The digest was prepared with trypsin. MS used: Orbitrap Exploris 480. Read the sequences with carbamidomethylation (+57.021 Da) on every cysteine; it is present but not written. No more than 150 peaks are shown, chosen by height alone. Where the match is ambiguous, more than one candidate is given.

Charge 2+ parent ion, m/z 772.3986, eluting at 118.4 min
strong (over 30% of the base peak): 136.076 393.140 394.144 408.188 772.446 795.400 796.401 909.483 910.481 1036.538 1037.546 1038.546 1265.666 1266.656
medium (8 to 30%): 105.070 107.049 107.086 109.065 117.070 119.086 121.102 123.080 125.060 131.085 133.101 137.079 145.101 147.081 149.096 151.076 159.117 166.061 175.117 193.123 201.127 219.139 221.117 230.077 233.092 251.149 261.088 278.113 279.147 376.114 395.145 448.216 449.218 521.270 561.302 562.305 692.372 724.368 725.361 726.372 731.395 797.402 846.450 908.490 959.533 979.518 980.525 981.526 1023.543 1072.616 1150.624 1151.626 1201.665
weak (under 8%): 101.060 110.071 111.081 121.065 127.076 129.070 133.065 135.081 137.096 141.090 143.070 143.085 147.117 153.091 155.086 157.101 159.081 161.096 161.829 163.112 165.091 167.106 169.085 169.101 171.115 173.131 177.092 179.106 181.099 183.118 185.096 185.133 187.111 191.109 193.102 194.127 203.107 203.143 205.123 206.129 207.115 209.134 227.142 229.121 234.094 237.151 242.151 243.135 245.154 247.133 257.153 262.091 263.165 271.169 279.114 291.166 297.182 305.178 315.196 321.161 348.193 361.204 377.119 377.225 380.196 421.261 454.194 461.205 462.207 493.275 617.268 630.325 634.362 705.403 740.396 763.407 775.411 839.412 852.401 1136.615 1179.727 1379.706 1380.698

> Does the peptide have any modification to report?
Yes, the following: formylation on the N-terminus and oxidation on M7.

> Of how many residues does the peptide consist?
The peptide is 13 residues long.

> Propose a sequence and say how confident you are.
[+27.9949]-HLELLAM[+15.9949]PGSLYR (prob. 85%)

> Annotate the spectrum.
110.071 (imm(H)); 136.076 (imm(Y)); 137.079 (imm(Y) isotope); 166.061 (b1); 175.117 (y1); 251.149 (a2); 279.147 (b2); 321.161 (y2-NH3); 380.196 (a3); 408.188 (b3); 493.275 (a4); 521.270 (b4); 634.362 (b5); 692.372 (y6); 705.403 (b6); 763.407 (precursor-H2O++); 775.411 (y7-CH4SO); 839.412 (y7); 846.450 (y8-CH4SO); 959.533 (y9-CH4SO); 1023.543 (y9); 1072.616 (y10-CH4SO); 1136.615 (y10); 1201.665 (y11-CH4SO); 1265.666 (y11)

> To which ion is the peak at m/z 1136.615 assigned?
Ion y10 is the peak at m/z 1136.615: the last 10 residues (LLAMPGSLYR), charge 1+.

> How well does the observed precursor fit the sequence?
Error in ppm: -2.5 (calculated m/z 772.4005).